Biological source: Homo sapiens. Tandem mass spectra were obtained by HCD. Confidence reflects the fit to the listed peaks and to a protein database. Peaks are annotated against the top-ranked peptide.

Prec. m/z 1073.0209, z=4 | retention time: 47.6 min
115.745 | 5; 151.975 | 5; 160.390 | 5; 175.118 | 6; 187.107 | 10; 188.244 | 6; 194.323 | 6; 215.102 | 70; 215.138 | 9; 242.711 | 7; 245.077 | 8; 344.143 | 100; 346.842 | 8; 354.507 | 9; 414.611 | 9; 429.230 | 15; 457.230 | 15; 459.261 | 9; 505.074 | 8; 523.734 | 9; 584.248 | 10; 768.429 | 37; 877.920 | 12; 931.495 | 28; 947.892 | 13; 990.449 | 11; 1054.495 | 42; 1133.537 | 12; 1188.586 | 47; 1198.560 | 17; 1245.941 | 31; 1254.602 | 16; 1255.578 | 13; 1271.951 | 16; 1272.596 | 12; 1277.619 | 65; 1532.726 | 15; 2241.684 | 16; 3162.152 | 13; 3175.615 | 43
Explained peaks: 187.107 y2, 1054.495 b8-NH3, 1254.602 y10-NH3, 1532.726 y12
Peptide: (carb)-EKRWSQNVQQIWPGLNPSC(cam)EYLC(cam)TDQIFHRKC(cam)AP 0.60 or something else 0.40